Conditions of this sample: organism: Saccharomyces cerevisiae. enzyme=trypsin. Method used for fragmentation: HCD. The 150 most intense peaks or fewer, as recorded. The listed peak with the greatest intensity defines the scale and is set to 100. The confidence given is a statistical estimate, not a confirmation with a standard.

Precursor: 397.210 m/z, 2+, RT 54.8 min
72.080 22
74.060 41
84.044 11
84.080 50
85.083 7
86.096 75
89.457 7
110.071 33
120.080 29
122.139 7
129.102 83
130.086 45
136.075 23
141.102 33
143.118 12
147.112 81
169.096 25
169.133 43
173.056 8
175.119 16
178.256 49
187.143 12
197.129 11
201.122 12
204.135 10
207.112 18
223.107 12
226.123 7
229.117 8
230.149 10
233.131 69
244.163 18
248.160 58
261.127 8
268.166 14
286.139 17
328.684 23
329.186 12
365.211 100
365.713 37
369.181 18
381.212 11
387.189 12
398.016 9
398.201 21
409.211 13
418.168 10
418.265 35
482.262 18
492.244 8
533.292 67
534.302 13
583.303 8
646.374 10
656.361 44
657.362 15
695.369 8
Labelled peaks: 147.11 is y1; 248.16 is y2; 418.27 is y4; 533.29 is y5; 646.37 is y6; 261.13 is b2; 129.10 is y1-H2O; 130.09 is y1-NH3; 230.15 is y2-H2O; 201.12 is y4-NH3++; 197.13 is b2-CH4SO; 482.26 is b5-CH4SO; 583.30 is b6-CH4SO; 233.13 is a2; 365.21 is p-CH4SO++; 286.14 is internal-IDG; 387.19 is internal-DGLT; 74.06 is imm. T; 84.08 is imm. K-NH3; 86.10 is imm. L/I; 85.08 is imm. K-NH3 M+1; 365.71 is p-CH4SO++ M+1
Leading candidate: M[+15.9949]IDGLTK (prob. 98%)
Chemical formula: C33H60N8O12S | Bonds covered: 5 of 6 | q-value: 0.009 | Observed mass: 792.405 Da | Stretches of unproven order: G4-L5